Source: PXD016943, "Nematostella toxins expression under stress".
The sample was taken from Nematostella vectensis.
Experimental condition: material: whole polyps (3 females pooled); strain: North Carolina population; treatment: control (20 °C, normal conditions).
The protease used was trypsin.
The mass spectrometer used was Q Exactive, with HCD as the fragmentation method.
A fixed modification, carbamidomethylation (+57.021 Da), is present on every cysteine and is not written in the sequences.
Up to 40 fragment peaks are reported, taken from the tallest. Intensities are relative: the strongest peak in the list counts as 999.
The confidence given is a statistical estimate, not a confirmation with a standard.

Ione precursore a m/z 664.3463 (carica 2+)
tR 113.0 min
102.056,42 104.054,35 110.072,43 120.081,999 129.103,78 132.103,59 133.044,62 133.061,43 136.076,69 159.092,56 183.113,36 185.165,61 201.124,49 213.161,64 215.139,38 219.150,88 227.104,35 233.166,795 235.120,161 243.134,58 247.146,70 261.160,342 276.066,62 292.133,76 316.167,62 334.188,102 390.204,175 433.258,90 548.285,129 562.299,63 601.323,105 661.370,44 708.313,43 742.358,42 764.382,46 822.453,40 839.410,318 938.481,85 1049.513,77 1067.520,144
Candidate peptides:
1. FLEVPHVVDCL	99%
Modified residues: only the fixed ones | Elemental formula: C61H94N14O17S | Monoisotopic mass: 1326.6642 Da | Precursor error: +10.4 ppm | Explained intensity: 80% | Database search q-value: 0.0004 | Protein match: Glutamine--fructose-6-phosphate transaminase (isomerizing) (NEMVEDRAFT_v1g176630, A7T5I3) | Neutral mass: 1326.678 Da | Cleavage: one end was not made by the enzyme
Explained peaks: immonium E (102.056), immonium H (110.072), immonium F (120.081), y1 (132.103), immonium C(cam) (133.044), int. LE-CO (215.139), a2 (233.166), int. PH (235.120), int. LE (243.134), b2 (261.160), int. DC (276.066), y2 (292.133), int. VPH (334.188), b3 (390.204), int. VPHV (433.258), int. PHVVD (548.285), int. PHVVDC (708.313), y6 (742.358), b7 (822.453), y7 (839.410), y8 (938.481), y9-H2O (1049.513), y9 (1067.520)